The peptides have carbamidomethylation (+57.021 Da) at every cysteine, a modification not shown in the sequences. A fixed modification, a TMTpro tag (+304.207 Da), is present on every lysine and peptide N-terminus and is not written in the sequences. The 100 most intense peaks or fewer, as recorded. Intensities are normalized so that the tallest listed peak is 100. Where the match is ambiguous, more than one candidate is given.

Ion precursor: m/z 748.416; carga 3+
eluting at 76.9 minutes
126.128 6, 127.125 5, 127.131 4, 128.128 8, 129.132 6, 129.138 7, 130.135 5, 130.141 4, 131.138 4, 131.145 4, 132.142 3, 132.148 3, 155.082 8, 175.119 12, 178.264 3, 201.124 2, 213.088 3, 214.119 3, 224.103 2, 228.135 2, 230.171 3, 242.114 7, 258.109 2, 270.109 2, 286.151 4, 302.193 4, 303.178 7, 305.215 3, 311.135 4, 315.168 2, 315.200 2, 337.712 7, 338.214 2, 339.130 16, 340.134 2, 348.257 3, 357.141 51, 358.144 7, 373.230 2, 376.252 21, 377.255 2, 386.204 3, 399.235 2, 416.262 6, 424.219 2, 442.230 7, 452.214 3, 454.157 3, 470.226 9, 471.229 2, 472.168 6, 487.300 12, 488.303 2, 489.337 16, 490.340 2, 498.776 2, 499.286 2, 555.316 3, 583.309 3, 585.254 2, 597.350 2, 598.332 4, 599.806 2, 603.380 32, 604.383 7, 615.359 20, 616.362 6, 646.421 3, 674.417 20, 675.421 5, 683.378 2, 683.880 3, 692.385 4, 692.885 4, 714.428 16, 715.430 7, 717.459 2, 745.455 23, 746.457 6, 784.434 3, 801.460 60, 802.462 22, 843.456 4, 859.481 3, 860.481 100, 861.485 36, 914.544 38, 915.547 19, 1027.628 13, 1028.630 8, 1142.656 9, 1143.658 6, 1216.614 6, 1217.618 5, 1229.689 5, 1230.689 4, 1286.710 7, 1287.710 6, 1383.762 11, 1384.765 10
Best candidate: ALNAADPGSDLLSVQALQR
Match probability: 99%
PTMs: only the fixed ones
Calculated monoisotopic mass: 2242.2242 Da
Matched intensity: 90%
Bonds covered: 18 of 18
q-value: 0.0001
Protein's organism: Mus musculus
Measured neutral mass: 2242.226 Da
Order not fixed by the main ion series: none
Annotation: {"175.119": "y1", "303.178": "y2", "416.262": "y3", "487.300": "y4", "615.359": "y5", "714.428": "y6", "801.460": "y7", "914.544": "y8", "1027.628": "y9", "1142.656": "y10", "1229.689": "y11", "1286.710": "y12", "1383.762": "y13", "692.385": "y13²⁺", "376.252": "b1", "489.337": "b2", "603.380": "b3", "674.417": "b4", "745.455": "b5", "860.481": "b6", "1216.614": "b10", "286.151": "y2-NH3", "399.235": "y3-NH3", "598.332": "y5-NH3", "784.434": "y7-NH3", "683.378": "y13-H2O²⁺", "843.456": "b6-NH3", "348.257": "a1", "646.421": "a4", "717.459": "a5", "155.082": "int(PG)", "201.124": "int(LS)", "213.088": "int(DP)", "224.103": "int(PGS-H2O)", "228.135": "int(LN)", "242.114": "int(PGS)", "258.109": "int(AAD)", "270.109": "int(DPG)", "315.168": "int(SVQ)", "357.141": "int(DPGS)", "386.204": "int(SVQA)", "470.226": "int(PGSDL)", "583.309": "int(PGSDLL)", "305.215": "tag ion", "126.128": "tag reporter", "127.125": "tag reporter", "127.131": "tag reporter", "128.128": "tag reporter", "129.132": "tag reporter", "129.138": "tag reporter", "130.135": "tag reporter", "130.141": "tag reporter", "131.138": "tag reporter", "131.145": "tag reporter", "132.142": "tag reporter", "132.148": "tag reporter", "358.144": "int(DPGS) M+1", "377.255": "b1 M+1", "471.229": "int(PGSDL) M+1", "488.303": "y4 M+1", "490.340": "b2 M+1", "604.383": "b3 M+1", "616.362": "y5 M+1", "675.421": "b4 M+1", "683.880": "y13-H2O²⁺ M+1", "692.885": "y13²⁺ M+1", "715.430": "y6 M+1", "746.457": "b5 M+1", "802.462": "y7 M+1", "861.485": "b6 M+1", "915.547": "y8 M+1", "1028.630": "y9 M+1", "1143.658": "y10 M+1", "1217.618": "b10 M+1", "1230.689": "y11 M+1", "1287.710": "y12 M+1", "1384.765": "y13 M+1"}

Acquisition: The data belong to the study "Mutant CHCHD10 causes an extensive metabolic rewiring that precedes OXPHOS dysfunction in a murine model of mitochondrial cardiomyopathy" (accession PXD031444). The material is from Mus musculus. For digestion, trypsin was used. Spectra from Orbitrap Fusion Lumos, fragmentation method HCD.